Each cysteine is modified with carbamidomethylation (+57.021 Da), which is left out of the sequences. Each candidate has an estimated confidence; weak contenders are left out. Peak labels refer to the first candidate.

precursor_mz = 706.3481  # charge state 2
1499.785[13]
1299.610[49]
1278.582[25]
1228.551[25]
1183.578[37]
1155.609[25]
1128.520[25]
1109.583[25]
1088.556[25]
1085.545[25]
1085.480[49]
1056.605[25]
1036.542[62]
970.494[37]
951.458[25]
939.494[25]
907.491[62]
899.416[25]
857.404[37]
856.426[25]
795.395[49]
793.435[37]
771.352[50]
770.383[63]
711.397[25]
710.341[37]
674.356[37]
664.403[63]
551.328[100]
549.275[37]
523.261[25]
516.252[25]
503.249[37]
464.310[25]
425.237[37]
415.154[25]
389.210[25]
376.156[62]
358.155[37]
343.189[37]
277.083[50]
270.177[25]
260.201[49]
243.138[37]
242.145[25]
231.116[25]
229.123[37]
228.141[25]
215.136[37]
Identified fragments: 260.201 -> y2 | 551.328 -> y5 | 664.403 -> y6 | 793.435 -> y7 | 907.491 -> y8 | 1036.542 -> y9 | 1183.578 -> y10 | 229.123 -> b2 | 376.156 -> b3
Possible peptides:
  DLM[+15.9949]ENELSGFLK | high, 90%
Monoisotopic mass: 1410.6701 Da | Error: +8.2 ppm | Share of listed intensity explained: 28% | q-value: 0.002

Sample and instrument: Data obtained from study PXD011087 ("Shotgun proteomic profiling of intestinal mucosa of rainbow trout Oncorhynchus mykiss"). The sample analysed here came from Oncorhynchus mykiss. Experimental condition: material: posterior intestinal mucosa; treatment: Yersinia ruckeri biotype 1 (CSF007-82) bath exposure; time: 3 days post exposure; extract: FASP tryptic digest. Proteins were proteolysed with trypsin. MS/MS acquired on TripleTOF 5600.